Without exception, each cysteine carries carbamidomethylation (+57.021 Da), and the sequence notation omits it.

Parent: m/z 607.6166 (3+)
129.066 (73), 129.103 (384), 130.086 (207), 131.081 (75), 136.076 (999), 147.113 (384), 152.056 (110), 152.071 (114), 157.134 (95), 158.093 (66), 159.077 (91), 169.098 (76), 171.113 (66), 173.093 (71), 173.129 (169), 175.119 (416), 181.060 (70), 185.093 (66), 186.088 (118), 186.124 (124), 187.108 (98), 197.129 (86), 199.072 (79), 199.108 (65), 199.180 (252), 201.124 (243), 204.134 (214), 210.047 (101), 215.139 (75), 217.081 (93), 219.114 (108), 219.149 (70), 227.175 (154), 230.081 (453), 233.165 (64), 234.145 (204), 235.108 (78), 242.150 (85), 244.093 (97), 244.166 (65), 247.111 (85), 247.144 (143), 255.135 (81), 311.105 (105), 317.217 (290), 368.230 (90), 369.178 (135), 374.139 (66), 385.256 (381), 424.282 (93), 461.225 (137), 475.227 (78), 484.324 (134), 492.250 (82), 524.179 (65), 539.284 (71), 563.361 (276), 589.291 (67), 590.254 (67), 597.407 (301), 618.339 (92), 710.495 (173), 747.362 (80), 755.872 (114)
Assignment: YM(+15.99)CDESGDHLLVPLR
Match confidence: 0.99
Competing matches: nothing close
Formula: C77H121N21O26S2; Monoisotopic mass: 1819.8233 Da; Error: +2.6 ppm; Share of listed intensity explained: 32%; Protein match: Regulator of chromosome condensation (ran-3, Q18211); Organism: Caenorhabditis elegans
Labelled peaks: [(175.119, "y1 +R"), (385.256, "y3 +PL"), (484.324, "y4 +V"), (597.407, "y5 +L"), (710.495, "y6 +L"), (424.282, "y7++ +H"), (618.339, "y11++"), (755.872, "y13++ +CD"), (311.105, "b2 +YM(+15.99)"), (158.093, "y1-NH3"), (368.230, "y3-NH3"), (747.362, "y13-NH3++"), (136.076, "immonium Y")]

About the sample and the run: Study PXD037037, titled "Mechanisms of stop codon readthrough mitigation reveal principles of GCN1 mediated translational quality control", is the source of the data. Species listed for the study: Caenorhabditis elegans and Homo sapiens. Protein digestion was performed with trypsin. Acquired on Q Exactive HF with HCD.